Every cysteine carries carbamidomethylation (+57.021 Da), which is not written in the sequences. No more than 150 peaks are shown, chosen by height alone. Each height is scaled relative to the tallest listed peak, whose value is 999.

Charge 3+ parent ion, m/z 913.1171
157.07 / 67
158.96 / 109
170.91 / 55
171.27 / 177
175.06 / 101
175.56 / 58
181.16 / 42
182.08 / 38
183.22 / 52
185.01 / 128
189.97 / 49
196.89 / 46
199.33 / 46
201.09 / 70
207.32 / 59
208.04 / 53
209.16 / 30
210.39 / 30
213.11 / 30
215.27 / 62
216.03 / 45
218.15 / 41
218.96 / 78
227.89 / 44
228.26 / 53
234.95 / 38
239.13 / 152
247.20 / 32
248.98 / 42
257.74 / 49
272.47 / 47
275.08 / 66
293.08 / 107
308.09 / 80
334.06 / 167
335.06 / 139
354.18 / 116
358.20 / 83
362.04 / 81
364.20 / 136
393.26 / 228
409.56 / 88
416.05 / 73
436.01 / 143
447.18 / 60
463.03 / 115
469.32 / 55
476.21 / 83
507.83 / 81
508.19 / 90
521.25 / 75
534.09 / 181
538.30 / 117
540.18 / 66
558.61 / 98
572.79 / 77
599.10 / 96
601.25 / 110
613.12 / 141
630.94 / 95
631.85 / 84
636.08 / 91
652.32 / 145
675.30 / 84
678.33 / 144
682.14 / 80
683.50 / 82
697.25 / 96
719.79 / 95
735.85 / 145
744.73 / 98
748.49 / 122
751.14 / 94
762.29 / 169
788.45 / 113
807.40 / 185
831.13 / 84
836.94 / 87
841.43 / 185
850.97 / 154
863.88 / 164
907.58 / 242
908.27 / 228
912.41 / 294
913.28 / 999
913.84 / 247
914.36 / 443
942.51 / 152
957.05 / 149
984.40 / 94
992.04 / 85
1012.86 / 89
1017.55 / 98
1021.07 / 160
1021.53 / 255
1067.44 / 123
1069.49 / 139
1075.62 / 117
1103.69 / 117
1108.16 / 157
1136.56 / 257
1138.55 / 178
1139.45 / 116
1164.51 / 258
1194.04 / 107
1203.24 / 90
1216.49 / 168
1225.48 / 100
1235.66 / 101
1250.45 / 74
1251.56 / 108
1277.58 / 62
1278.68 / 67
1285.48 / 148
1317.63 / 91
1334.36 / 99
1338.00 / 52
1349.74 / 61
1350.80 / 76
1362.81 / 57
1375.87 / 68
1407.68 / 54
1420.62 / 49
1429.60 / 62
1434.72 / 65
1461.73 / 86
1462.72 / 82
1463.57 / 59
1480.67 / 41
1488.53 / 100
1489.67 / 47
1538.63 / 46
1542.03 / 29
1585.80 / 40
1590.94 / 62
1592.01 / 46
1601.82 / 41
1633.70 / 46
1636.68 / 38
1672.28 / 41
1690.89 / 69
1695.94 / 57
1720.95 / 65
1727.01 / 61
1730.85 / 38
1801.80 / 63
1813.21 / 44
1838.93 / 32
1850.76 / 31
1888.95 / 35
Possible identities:
- (+26)-SGYEAYQVSHNLLLSHAYAVDAFR	0.90
Modified residues: an acetaldehyde adduct on the N-terminus | Calculated monoisotopic mass: 2736.3296 Da | Intensity explained: 17%
Fragment annotation:
ion	m/z
y1-H2O	157.07
b2	171.27
y1	175.06
b3	334.06
y3	393.26
b4 or b8++	463.03
y4	508.19
b5	534.09
y6	678.33
y12++	682.14
b6	697.25
y7	841.43
y15++	863.88
y17++	957.05
y18++	1021.07
y10	1136.56
y20++	1138.55
y12	1362.81
b14	1601.82
y15	1727.01

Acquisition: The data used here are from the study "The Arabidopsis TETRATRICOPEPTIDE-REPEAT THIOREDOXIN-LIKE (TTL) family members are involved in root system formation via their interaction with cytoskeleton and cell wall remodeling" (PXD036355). The sample comes from Arabidopsis thaliana. Two-week-old seedlings expressing TTL3-GFP or free GFP; anti-GFP microbead immunoprecipitation, SDC elution, reduction/alkylation, SP3 digestion, C18 stage-tip desalting; 50 cm PepMap C18 nanoLC on Orbitrap Fusion with CID and HCD ion-trap MS/MS. The sample: material: seedlings (2-week-old); extract: anti-GFP immunoprecipitate. The digestion used trypsin. Source instrument: Orbitrap Fusion. Fragments were measured at unit resolution, so match them within 0.5 m/z.